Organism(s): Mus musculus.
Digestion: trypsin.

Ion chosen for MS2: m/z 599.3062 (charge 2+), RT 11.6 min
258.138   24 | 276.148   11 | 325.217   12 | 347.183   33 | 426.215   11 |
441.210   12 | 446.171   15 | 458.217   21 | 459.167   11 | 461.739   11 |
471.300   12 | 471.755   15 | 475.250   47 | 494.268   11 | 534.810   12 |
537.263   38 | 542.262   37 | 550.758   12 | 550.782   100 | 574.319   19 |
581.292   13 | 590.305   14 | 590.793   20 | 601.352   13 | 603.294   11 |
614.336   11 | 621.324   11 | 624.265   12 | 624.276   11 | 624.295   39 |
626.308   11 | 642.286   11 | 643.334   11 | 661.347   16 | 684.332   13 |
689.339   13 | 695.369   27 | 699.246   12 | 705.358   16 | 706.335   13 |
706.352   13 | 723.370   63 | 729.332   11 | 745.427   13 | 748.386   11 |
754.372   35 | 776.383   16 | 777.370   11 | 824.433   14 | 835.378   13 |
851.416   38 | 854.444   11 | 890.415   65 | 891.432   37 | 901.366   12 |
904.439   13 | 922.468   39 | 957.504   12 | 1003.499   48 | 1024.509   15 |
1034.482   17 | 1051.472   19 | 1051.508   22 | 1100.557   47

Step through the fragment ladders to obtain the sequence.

Converting the precursor at m/z 599.3062 (2+) to neutral mass gives 1196.598 Da.

y series read C-terminus first; origin at water plus a proton (19.018):
y 475.250: +456.232 = a gap, left open
y 574.319: +99.069 = V
y 661.347: +87.028 = S
y 776.383: +115.036 = D
y 890.415: +114.032 = N
y 1003.499: +113.084 = L/I
y 1100.557: +97.058 = P
Difference between MH+ and the last y ion: 97.05 = P

Here is the b series, read from the N-terminus and starting from a proton (1.007):
b 537.263: +536.256 = a gap, left open
b 624.295: +87.032 = S
b 723.370: +99.075 = V
b 851.416: +128.046 = Q
b 922.468: +71.052 = A
b 1051.508: +129.040 = E
Interval from the last b ion to the full peptide (MH+ less H2O): 128.09 = K

PPLNDSVQAEK is the matched peptide, and its calculated mass is 1196.604 Da. The steps do not tell L from I, so the letters chosen there are not shown by the ladders.

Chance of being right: 99%
Fragment annotation:
y4-NH3 458.217
y4 475.250
b5 537.263
y10-NH3²⁺ 542.262
y10²⁺ 550.782
y5 574.319
parent-H2O²⁺ 590.305
parent-NH3²⁺ 590.793
b6 624.295
y6-H2O 643.334
y6 661.347
a7 695.369
b7-H2O 705.358
b7-NH3 706.335
b7 723.370
y7 776.383
b8 851.416
y8 890.415
b9-H2O 904.439
b9 922.468
y9 1003.499
b10-NH3 1034.482
b10 1051.508
y10 1100.557